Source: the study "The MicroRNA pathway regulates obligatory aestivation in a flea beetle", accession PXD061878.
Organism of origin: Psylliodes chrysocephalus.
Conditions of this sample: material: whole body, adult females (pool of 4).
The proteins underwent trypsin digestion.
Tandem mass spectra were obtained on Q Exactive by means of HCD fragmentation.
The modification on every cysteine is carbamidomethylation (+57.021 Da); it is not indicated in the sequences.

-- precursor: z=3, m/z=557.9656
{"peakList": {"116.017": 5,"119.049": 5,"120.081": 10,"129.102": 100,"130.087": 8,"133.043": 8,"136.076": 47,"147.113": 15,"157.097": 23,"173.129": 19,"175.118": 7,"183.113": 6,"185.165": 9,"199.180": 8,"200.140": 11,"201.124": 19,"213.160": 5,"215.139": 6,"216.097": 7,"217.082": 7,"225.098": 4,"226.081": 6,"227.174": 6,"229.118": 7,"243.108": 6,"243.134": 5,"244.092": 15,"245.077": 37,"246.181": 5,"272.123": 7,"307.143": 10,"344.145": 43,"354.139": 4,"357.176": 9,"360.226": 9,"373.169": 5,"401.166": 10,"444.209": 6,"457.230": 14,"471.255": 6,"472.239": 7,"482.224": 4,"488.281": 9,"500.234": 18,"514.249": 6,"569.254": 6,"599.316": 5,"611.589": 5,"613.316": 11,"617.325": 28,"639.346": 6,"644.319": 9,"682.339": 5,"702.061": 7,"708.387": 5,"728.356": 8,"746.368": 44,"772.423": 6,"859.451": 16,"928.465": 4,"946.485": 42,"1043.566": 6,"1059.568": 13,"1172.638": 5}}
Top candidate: GVDEVIISLEEQNVK
Estimated probability: 0.99
Elemental formula: C72H122N18O27
Monoisotopic mass: 1670.8727 Da
Mass error: +1.4 ppm
Share of listed intensity explained: 74%
Backbone bonds with an ion: 13 of 14
Protein match: Copper transport protein ATOX1 (PSYICH_LOCUS1878, A0A9P0G3G7)
Location: 31-45
Taxon: Psylliodes chrysocephalus
Neutral mass: 1670.875 Da
Peak annotations:
129.102: a2
130.087: y1-NH3
147.113: y1
157.097: b2
173.129: internal IS-CO
183.113: internal IS-H2O
185.165: internal VI-CO
199.180: internal II-CO
201.124: internal IS
213.160: internal VI
215.139: internal LE-CO
217.082: internal DE-CO
227.174: internal II
229.118: internal EV
243.108: internal QN
243.134: internal LE
245.077: internal DE
246.181: y2
272.123: b3
344.145: internal VDE
360.226: y3
373.169: a4
401.166: b4
457.230: internal DEVI
471.255: y4-NH3
472.239: a5
482.224: b5-H2O
488.281: y4
500.234: b5
599.316: y5-H2O
613.316: b6
617.325: y5
708.387: b7-H2O
728.356: y6-H2O
746.368: y6
859.451: y7
928.465: y8-H2O
946.485: y8
1059.568: y9
1172.638: y10